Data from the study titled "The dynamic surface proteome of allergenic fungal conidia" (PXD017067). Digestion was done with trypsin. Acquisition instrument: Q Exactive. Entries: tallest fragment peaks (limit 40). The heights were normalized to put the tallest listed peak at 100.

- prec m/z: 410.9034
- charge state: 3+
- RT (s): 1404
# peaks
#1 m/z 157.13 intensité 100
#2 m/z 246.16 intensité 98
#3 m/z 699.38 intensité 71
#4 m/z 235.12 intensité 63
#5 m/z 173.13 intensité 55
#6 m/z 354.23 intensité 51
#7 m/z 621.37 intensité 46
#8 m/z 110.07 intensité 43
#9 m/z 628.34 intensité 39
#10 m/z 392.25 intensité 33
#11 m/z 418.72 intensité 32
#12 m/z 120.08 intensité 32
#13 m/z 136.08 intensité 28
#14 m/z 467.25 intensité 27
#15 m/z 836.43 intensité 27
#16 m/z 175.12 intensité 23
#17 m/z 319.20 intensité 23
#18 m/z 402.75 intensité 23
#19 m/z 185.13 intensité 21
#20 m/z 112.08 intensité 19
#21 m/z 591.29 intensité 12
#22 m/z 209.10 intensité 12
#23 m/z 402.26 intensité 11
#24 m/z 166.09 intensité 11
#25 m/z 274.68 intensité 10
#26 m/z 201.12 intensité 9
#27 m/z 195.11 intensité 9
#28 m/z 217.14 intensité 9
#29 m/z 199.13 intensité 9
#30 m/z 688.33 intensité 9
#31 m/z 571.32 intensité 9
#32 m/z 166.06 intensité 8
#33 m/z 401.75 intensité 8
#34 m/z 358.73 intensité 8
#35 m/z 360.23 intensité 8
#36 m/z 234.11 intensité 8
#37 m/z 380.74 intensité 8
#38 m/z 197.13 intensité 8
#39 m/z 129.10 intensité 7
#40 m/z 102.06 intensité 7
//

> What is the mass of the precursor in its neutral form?
(m/z − 1.00728) × 3 = 1229.688 Da.

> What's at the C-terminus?
R = arginine.

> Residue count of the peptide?
12 residues.

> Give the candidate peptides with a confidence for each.
- AILPHAGPLDAR	0.99

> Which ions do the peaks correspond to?
175.12,y1 +R
246.16,y2 +A
571.32,y5 +PLD
628.34,y6 +G
699.38,y7 +A
836.43,y8 +H
418.72,y8(2+)
467.25,y9(2+) +P
185.13,b2 +AI
157.13,a2
209.10,HA internal
235.12,PH internal
110.07,imm(H)

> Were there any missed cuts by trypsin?
Count: 0.

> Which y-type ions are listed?
y1, y2, y5, y6, y7, y8 and y9.

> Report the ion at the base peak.
Peak m/z 157.13 -> a2: the first 2 residues (AI), charge 1+, minus CO.

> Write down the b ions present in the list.
b2.